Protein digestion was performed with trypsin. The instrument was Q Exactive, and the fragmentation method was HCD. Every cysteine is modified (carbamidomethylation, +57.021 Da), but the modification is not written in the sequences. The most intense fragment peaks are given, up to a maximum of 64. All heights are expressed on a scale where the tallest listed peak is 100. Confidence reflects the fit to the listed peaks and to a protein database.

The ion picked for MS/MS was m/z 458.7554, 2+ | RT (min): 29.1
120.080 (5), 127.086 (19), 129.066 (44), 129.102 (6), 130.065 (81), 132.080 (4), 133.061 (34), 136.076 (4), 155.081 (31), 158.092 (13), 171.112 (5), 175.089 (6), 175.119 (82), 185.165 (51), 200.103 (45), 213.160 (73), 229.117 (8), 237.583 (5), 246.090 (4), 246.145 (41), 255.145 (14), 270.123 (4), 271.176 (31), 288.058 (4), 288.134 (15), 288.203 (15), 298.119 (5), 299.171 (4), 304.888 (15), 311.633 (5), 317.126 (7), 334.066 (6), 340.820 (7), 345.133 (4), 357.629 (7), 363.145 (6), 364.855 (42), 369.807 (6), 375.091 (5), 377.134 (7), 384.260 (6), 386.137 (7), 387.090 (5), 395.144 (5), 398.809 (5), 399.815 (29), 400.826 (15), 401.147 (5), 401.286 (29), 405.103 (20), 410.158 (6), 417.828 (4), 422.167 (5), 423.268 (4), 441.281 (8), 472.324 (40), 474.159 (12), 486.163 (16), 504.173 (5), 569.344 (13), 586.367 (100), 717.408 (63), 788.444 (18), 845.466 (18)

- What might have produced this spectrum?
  {"AGAMNALIR": 0.95}

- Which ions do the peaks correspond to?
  [(175.119, "y1"), (288.203, "y2"), (401.286, "y3"), (472.324, "y4"), (586.367, "y5"), (717.408, "y6"), (788.444, "y7"), (845.466, "y8"), (129.066, "b2"), (200.103, "b3"), (158.092, "y1-NH3"), (271.176, "y2-NH3"), (384.260, "y3-NH3"), (569.344, "y5-NH3"), (246.090, "int(MN)"), (299.171, "int(NAL)"), (317.126, "int(AMN)")]

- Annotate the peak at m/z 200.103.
  Assignment for m/z 200.103: b3, i.e. the first 3 residues (AGA), charge 1+.

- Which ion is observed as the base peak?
  m/z 586.367: y5, the last 5 residues (NALIR), charge 1+.